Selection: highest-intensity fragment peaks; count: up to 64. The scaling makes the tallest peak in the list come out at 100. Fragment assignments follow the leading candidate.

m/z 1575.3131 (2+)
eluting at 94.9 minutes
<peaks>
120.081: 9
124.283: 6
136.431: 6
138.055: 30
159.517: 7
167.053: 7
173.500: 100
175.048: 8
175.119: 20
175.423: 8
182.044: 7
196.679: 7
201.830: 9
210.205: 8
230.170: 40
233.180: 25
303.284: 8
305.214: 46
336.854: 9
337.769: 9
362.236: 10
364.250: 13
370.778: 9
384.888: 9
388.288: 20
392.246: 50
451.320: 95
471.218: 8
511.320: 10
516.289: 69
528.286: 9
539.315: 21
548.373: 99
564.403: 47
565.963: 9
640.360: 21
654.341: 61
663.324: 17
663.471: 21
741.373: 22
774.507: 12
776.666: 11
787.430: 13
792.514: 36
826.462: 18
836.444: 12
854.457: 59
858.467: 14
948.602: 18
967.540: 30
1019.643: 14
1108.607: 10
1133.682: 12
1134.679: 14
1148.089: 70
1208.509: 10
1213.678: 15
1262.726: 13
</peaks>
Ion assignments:
120.081  F immonium
305.214  intact tag
364.250  a1
392.246  b1
451.320  y1
511.320  a2
539.315  b2
564.403  y2
654.341  b3
663.471  y3
741.373  b4
774.507  y4-H2O
792.514  y4
826.462  a5
836.444  b5-H2O
854.457  b5
948.602  y6
967.540  b6
1019.643  y7
1133.682  y8
1134.679  y8 iso1
1262.726  y9
Rank 1: (tmtpro)-SFDSLISSNC(cam)TEELENAGVEVLK(tmtpro) (99%)
PTMs: a TMTpro tag on the N-terminus, carbamidomethylation on C10 and a TMTpro tag on K23
Elemental formula: C123[13C]14H223N29[15N]4O48S
Share of listed intensity explained: 46%
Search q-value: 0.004
Protein match: Glutathione reductase (Gsr, A0A8I6A0A3)
Protein's organism: Rattus norvegicus
Observed mass: 3148.612 Da
Order not shown by the fragments: S7-L14, G18-V19

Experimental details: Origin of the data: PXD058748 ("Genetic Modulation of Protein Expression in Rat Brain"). Sample source (organism): Rattus norvegicus. Experimental condition: material: whole brain. Proteins were digested with trypsin. Spectra were recorded on Orbitrap Fusion using HCD fragmentation.